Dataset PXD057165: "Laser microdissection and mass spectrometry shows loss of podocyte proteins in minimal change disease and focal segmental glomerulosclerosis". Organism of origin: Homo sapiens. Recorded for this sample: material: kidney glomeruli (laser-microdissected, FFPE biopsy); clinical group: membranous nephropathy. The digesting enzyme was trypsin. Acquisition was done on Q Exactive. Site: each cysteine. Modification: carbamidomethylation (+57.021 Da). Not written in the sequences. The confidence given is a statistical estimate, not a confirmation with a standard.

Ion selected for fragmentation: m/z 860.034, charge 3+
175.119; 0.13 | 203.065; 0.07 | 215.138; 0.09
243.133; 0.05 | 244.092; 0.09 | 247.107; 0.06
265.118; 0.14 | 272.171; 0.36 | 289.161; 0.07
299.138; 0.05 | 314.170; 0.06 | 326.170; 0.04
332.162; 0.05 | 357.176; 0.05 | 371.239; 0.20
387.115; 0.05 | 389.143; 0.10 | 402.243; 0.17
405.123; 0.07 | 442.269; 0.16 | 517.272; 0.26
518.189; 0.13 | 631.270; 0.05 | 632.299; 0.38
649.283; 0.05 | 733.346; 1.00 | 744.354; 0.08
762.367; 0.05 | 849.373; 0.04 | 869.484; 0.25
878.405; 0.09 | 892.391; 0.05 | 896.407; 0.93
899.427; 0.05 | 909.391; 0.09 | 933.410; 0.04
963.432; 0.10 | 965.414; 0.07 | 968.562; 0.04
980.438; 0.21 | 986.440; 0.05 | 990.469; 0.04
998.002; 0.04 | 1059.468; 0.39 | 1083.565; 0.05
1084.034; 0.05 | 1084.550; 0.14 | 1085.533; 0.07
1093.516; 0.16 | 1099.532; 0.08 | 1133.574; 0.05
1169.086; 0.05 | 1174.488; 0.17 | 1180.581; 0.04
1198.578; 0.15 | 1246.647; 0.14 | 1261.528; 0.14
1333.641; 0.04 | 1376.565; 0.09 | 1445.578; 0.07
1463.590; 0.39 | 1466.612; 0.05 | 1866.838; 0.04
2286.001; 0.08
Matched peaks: 175.119 -> y1; 203.065 -> int. SD; 215.138 -> int. EL-CO; 243.133 -> int. EL; 244.092 -> int. NE; 265.118 -> a2; 289.161 -> y2; 332.162 -> int. LM(ox)A; 357.176 -> int. NEL; 389.143 -> b3-H2O; 402.243 -> y3; 517.272 -> y4; 518.189 -> b4-H2O; 631.270 -> y10 2+; 632.299 -> y5; 649.283 -> b5; 733.346 -> y6; 744.354 -> b6-H2O; 762.367 -> b6; 878.405 -> y7-H2O; 896.407 -> y7; 909.391 -> b7; 933.410 -> y16-CH4SO 2+; 965.414 -> y16 2+; 980.438 -> b8; 1059.468 -> y8; 1093.516 -> b9; 1174.488 -> y9; 1261.528 -> y10; 2286.001 -> y19
Best match: EYNELLM(ox)AISDSDYYTDDINR, carrying a sodium ion in place of a proton (+21.982 Da) at an undetermined site - high, 90%
Source protein: Exostosin-2 (EXT2, Q93063)
Residues: 129-149
Observed mass: 2577.080 Da